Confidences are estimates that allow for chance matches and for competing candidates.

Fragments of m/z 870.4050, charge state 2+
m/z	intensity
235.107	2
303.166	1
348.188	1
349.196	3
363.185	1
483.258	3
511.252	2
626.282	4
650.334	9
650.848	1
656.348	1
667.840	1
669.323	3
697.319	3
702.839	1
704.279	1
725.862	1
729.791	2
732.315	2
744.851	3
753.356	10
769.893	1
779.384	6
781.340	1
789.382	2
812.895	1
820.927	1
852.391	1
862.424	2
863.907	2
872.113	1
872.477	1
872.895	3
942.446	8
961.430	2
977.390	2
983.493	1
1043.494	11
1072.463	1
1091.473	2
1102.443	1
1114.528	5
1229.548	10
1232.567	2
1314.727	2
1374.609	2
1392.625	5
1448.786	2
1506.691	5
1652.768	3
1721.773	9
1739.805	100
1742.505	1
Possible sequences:
* YALYDATYETK(cm)ESK: 70%
Peak annotations: 1739.805 precursor, 1043.494 y8, 753.356 y12 2+, 1229.548 y10, 650.334 y5, 942.446 y7, 779.384 y6, 1114.528 y9, 1392.625 y11, 1506.691 b12, 626.282 b5, 669.323 a6, 483.258 a4, 744.851 y12-NH3 2+, 697.319 b6, 1374.609 y11-H2O, 961.430 b8, 511.252 b4, 235.107 b2, 363.185 y3, 1072.463 b9-H2O, 348.188 b3

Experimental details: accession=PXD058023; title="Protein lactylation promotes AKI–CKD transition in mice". Sample species: Mus musculus. Conditions of this sample: material: kidney. The digest was prepared with trypsin. Spectra were acquired on timsTOF Pro. Processing: isotope clusters collapsed and converted to charge 1; other peaks left as measured.